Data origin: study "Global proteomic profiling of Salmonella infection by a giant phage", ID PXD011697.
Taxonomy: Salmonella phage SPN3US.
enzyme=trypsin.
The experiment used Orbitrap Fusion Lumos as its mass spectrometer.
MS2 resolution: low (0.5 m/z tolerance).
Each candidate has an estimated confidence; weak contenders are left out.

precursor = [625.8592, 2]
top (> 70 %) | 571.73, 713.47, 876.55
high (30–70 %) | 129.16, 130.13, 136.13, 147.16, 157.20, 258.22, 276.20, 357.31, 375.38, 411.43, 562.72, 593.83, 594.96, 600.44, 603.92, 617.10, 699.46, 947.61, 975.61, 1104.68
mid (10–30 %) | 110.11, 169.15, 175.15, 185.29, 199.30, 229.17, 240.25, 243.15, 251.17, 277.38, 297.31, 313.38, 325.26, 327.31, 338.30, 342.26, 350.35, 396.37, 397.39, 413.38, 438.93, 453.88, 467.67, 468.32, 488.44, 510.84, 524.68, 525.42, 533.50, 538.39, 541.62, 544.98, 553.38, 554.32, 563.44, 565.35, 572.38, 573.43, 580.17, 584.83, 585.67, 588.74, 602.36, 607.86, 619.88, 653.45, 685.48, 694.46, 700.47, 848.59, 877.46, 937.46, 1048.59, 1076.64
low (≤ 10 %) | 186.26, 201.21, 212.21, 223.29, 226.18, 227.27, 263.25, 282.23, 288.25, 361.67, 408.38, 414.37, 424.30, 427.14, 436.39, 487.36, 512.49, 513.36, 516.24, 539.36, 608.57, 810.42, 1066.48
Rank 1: RAGTTLLYVEK
Chance of being right: 99%
Chemical formula: C56H95N15O17
Calculated mass: 1249.7030 Da
Error: +0.6 ppm
Explained intensity: 34%
Backbone bonds with an ion: 7 of 10
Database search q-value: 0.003
Peak assignments:
ion	m/z
y1	147.16
y2	276.20
y3	375.38
y4	538.39
y9 2+	512.49
b5	487.36
b6	600.44
b7	713.47
b8	876.55
b9	975.61
b10	1104.68
a1 or y1-H2O	129.16
y10-H2O or a10	1076.64
precursor-H2O 2+	617.10
immonium Y	136.13
y4 M+1	539.36
b8 M+1	877.46